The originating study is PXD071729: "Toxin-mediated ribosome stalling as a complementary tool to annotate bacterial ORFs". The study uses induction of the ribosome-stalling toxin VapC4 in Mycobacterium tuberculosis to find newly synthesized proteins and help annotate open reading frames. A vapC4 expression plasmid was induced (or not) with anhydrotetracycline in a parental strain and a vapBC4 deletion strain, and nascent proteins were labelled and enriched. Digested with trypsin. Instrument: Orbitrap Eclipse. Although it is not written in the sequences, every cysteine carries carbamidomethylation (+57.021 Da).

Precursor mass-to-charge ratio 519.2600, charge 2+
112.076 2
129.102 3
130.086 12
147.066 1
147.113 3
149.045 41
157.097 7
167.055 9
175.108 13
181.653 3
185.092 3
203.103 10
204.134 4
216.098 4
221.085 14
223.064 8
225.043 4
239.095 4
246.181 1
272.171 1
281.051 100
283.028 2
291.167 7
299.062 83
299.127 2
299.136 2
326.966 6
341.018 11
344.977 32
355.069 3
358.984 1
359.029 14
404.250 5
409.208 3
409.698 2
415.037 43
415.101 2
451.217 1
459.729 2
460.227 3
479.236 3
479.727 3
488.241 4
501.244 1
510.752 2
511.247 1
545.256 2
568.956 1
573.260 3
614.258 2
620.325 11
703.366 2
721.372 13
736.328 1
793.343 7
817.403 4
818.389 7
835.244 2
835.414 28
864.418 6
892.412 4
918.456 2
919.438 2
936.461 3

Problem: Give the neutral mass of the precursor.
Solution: Subtract 1.00728 from the m/z and multiply the result by 2: 1036.505 Da.

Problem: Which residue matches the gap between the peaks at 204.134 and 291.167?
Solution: Observed 87.033, residue mass 87.032, matched to serine (S).

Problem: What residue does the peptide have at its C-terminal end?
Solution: Lysine, written K.

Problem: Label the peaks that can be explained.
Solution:
ion	m/z
y1-18	129.102
y1-17	130.086
y1	147.113
a2	175.108
b2-18	185.092
b2	203.103
y2	204.134
y3	291.167
b3-18	299.136
y4	404.250
y8-18^2	409.208
y8-17^2	409.698
y9-18^2	459.729
y9-17^2	460.227
y6	620.325
y7-18	703.366
y7	721.372
y8-18	817.403
y8-17	818.389
y8	835.414
y9-18	918.456
y9-17	919.438
y9	936.461

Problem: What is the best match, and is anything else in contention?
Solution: TTNTTDLSGK [99%]
Likely co-fragmented peptide: RGETEYGVK, 2+, precursor 519.76. Ions: y2 246.181, b5 573.260, b6 736.328, b7 793.343, b8 892.412